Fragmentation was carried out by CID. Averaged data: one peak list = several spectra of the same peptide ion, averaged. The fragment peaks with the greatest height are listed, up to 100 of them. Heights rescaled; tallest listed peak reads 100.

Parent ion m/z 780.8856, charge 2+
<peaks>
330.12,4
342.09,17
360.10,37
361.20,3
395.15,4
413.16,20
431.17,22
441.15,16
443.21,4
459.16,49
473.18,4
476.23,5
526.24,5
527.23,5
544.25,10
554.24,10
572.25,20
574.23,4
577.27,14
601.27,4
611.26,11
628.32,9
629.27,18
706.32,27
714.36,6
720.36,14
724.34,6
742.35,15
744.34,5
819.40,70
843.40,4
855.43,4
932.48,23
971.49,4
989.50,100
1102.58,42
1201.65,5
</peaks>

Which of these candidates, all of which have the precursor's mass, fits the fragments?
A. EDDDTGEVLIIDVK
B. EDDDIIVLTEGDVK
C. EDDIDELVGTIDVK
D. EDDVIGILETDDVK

Candidate D, EDDVIGILETDDVK. For the b and y ions, the match counts are 3 for A, 3 for B, 4 for C and 15 for D.

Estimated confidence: 99%
What each peak is:
ion	m/z
internal-DDV	330.12
b3-H2O	342.09
b3	360.10
y3	361.20
a4	431.17
b4-H2O	441.15
internal-DDVI	443.21
b4	459.16
y4	476.23
a5	544.25
b5-H2O	554.24
b5	572.25
y5	577.27
a6	601.27
b6-H2O	611.26
b6	629.27
y6	706.32
a7	714.36
b7-H2O	724.34
b7	742.35
y7	819.40
b8	855.43
y8	932.48
y9-H2O	971.49
y9	989.50
y10	1102.58
y11	1201.65